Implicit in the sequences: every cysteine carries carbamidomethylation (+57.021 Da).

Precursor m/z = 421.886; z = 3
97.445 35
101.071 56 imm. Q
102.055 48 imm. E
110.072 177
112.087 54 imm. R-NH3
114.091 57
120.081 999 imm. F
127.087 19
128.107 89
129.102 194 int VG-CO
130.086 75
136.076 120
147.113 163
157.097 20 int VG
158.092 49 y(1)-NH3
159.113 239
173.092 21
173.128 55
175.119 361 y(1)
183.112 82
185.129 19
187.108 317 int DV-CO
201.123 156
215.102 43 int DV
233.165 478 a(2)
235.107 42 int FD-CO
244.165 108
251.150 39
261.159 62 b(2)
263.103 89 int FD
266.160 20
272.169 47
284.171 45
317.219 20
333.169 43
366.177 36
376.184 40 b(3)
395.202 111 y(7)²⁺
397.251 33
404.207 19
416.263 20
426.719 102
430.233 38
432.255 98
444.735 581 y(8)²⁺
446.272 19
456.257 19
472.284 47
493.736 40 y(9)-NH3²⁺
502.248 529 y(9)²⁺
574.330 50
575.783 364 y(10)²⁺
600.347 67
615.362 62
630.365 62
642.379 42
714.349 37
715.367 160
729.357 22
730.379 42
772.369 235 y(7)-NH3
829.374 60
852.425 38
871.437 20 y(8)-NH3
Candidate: LFDVGGQRSER, probability 99%
Molecular formula: C53H86N18O18; Theoretical neutral mass: 1262.6367 Da; Explained intensity: 64%; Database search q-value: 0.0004; Residues the ladder does not order: G5-E10

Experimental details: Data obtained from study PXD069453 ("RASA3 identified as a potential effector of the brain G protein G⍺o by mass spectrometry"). The biological source of the sample is Mus musculus. Sample details: material: whole brain lysate immunoprecipitate; treatment: anti-Gαo IP, GTPγS; dose: 100 µM nucleotide; extract: gel plug in-gel tryptic digest. Digestion protease: trypsin. MS2 spectra: HCD, acquired on Q Exactive Plus.